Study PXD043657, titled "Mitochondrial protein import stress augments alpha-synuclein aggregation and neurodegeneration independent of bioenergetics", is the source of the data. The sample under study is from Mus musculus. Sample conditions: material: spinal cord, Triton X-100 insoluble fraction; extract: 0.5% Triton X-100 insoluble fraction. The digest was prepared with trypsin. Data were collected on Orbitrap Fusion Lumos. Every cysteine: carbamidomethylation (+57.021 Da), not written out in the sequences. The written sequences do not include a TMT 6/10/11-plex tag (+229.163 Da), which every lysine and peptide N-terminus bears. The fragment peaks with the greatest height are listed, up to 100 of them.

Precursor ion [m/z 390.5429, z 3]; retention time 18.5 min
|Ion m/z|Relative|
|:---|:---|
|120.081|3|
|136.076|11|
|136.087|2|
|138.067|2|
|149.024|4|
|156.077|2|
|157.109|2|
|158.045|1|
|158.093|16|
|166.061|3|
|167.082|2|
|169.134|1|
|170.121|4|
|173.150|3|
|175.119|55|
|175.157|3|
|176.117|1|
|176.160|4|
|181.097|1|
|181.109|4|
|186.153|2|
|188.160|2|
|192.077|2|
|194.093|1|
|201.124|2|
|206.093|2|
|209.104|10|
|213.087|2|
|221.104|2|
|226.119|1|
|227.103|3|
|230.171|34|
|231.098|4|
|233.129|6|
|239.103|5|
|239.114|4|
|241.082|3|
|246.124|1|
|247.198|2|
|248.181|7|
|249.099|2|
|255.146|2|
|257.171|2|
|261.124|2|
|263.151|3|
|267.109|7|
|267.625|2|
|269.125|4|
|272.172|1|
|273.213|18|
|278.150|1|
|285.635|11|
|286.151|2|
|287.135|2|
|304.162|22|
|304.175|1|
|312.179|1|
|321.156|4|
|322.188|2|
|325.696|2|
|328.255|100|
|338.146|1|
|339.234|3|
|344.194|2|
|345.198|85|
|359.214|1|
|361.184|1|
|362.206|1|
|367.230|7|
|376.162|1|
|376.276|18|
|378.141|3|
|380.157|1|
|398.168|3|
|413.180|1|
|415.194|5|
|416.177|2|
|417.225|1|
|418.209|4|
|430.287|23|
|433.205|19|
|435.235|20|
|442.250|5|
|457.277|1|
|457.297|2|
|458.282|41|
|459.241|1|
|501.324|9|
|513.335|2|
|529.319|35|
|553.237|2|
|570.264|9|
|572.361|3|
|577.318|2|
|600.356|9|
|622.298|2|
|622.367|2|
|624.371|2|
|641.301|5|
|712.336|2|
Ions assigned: 175.12 y1, 304.16 y2, 433.21 y3, 570.26 y4, 285.64 y4(2+), 641.30 y5, 321.16 y5(2+), 712.34 y6, 345.20 b1, 458.28 b2, 529.32 b3, 600.36 b4, 157.11 y1-H2O, 158.09 y1-NH3, 286.15 y2-H2O, 287.14 y2-NH3, 415.19 y3-H2O, 416.18 y3-NH3, 553.24 y4-NH3, 430.29 a2, 501.32 a3, 572.36 a4, 181.11 AH-CO internal, 209.10 AH internal, 239.11 HE-CO internal, 249.10 HE-H2O internal, 267.11 HE internal, 338.15 AHE internal, 230.17 intact tag
Plausible peptides:
1. DLAAHEER | 99%
Precursor error: +2.5 ppm
Bonds covered: 7 of 7
Protein: Spectrin alpha chain, non-erythrocytic 1 (Sptan1, P16546)
Position in protein: 197-204
Species: Mus musculus
Order not shown by the fragments: none